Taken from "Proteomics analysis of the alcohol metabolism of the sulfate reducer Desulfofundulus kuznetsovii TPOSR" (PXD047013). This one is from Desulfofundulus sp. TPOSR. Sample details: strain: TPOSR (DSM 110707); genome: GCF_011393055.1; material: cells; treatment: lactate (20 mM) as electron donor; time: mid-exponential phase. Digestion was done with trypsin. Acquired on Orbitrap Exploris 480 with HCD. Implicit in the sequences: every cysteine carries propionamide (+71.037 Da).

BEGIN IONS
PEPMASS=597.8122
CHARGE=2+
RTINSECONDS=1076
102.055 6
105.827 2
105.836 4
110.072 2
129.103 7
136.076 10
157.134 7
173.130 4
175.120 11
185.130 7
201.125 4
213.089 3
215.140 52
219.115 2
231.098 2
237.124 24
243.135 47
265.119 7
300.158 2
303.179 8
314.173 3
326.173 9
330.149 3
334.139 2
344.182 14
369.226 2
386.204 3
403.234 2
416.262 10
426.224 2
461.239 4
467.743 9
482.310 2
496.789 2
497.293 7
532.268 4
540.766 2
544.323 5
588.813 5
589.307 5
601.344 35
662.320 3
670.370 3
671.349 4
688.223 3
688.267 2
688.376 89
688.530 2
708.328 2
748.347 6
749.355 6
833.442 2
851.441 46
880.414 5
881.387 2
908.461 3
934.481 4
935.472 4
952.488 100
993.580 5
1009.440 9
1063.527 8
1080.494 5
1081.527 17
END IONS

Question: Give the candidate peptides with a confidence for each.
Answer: {"LETYSGQLQR": "99%"}

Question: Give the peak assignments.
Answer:
| m/z | ion |
|---|---|
| 102.055 | imm E |
| 136.076 | imm Y |
| 175.120 | y1 |
| 213.089 | internal ET-H2O |
| 215.140 | a2 |
| 231.098 | internal ET |
| 237.124 | internal TY-CO |
| 243.135 | b2 |
| 265.119 | internal TY |
| 303.179 | y2 |
| 326.173 | b3-H2O |
| 344.182 | b3 |
| 386.204 | internal SGQL |
| 416.262 | y3 |
| 426.224 | y7++ |
| 467.743 | y8-H2O++ |
| 532.268 | y9-H2O++ |
| 544.323 | y4 |
| 601.344 | y5 |
| 670.370 | y6-H2O |
| 671.349 | y6-NH3 |
| 688.376 | y6 |
| 851.441 | y7 |
| 934.481 | y8-H2O |
| 952.488 | y8 |
| 1063.527 | y9-H2O |
| 1081.527 | y9 |

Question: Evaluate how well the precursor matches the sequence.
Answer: Calculated m/z 597.8093 implies an error of +4.8 ppm.

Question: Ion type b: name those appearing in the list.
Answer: b2 and b3.

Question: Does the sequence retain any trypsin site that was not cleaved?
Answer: Zero missed sites.